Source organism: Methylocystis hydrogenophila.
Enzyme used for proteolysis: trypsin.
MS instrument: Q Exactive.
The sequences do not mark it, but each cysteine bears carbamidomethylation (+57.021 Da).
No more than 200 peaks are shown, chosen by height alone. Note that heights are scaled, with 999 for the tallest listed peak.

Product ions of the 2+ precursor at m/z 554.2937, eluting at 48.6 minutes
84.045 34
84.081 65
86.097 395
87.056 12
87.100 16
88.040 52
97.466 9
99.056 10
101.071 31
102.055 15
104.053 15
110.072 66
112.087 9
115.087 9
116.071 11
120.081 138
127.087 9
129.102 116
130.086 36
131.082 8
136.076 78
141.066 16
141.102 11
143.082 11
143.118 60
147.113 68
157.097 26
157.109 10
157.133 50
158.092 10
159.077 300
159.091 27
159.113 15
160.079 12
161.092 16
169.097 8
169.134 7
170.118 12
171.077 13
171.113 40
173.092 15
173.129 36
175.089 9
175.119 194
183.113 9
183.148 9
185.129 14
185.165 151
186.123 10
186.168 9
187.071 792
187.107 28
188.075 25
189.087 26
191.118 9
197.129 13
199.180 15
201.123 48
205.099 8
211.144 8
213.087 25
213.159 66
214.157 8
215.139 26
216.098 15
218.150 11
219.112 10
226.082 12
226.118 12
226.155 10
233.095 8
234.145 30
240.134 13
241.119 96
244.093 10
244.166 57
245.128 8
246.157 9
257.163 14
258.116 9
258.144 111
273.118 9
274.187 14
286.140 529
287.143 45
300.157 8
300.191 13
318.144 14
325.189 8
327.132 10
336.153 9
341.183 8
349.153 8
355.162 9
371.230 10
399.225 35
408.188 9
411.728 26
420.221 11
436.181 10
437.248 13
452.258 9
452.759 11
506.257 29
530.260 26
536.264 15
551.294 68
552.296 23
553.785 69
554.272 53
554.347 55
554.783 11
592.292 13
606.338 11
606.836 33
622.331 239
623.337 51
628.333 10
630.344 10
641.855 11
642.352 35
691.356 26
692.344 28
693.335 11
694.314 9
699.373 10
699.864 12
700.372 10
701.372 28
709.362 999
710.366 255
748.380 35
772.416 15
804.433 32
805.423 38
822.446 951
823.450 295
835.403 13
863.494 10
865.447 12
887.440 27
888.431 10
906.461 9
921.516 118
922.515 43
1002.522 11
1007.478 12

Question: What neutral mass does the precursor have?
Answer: Neutral mass = 2 × (m/z − 1.00728) = 1106.573 Da.

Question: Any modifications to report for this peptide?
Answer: No.

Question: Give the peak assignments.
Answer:
175.119: y1 +R
274.187: y2 +V
437.248: y3 +Y
551.294: y4 +N
622.331: y5 +A
709.362: y6 +S
822.446: y7 +L
411.728: y7 2+
921.516: y8 +V
187.071: b2 +DA
286.140: b3 +V
399.225: b4 +L
157.109: y1-H2O
158.092: y1-NH3
257.163: y2-NH3
420.221: y3-NH3
691.356: y6-H2O
804.433: y7-H2O
805.423: y7-NH3
452.258: y8-H2O 2+
88.040: a1
159.077: a2
258.144: a3
371.230: a4
143.118: internal-AV-CO
171.113: internal-AV
173.129: internal-LS-CO
183.113: internal-LS-H2O
185.165: internal-VL-CO
201.123: internal-LS
213.159: internal-VL
273.118: internal-SAN
300.191: internal-VLS
349.153: internal-ANY
436.181: internal-SANY
86.097: imm. L/I
87.056: imm. N
112.087: imm. R-NH3
136.076: imm. Y
87.100: imm. L/I M+1
160.079: a2 M+1
186.168: internal-VL-CO M+1
188.075: b2 M+1
287.143: b3 M+1
552.296: y4 M+1
623.337: y5 M+1
710.366: y6 M+1
823.450: y7 M+1
922.515: y8 M+1

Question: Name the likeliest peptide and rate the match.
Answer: DAVLSANYVR
Confidence in the match: 0.99

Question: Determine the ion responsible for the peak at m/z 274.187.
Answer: The peak at m/z 274.187 is y2: the last 2 residues (VR), charge 1+.

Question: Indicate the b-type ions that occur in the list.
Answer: b2, b3 and b4.

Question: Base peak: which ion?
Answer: The peak at m/z 709.362 is the ion y6, which here means the last 6 residues (SANYVR), charge 1+.